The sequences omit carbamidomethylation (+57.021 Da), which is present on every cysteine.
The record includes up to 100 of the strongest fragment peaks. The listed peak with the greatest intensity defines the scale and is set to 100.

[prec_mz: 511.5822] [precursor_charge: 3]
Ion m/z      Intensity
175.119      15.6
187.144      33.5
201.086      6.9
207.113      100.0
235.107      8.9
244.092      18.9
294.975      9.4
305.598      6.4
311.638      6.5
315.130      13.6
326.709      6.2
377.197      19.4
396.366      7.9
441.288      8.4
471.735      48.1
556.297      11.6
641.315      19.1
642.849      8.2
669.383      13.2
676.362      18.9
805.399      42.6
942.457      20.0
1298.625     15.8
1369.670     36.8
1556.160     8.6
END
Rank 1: YAENLHELWAMR
Estimated probability: 0.99
Molecular formula: C69H101N19O19S
Monoisotopic mass: 1531.7242 Da
Precursor error: +0.4 ppm
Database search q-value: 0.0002
Precursor neutral mass: 1531.725 Da
Residues whose order the peaks leave open: E3-L5, L8-W9, A10-M11
Peak assignments: {"y1 +R": 175.119, "y3 +AM": 377.197, "y5 +LW": 676.362, "y6 +E": 805.399, "y7 +H": 942.457, "y7²⁺": 471.735, "y10 +ENL": 1298.625, "y11 +A": 1369.670, "b2 +YA": 235.107, "y10-NH3²⁺": 641.315, "a2": 207.113, "AE internal": 201.086, "EN internal": 244.092, "AEN internal": 315.130}

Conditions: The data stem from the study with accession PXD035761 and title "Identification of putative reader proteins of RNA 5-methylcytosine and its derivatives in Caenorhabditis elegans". The sample was prepared from Caenorhabditis elegans. Experimental condition: material: whole worm lysate, RNA bait pulldown; time: gravid adult; medium: NGM plates with E. coli HB101. Proteins were subjected to digestion with trypsin. Acquired on Q Exactive. These are deconvoluted peaks, so an ion of higher charge, the precursor included, can appear at its 1+ m/z.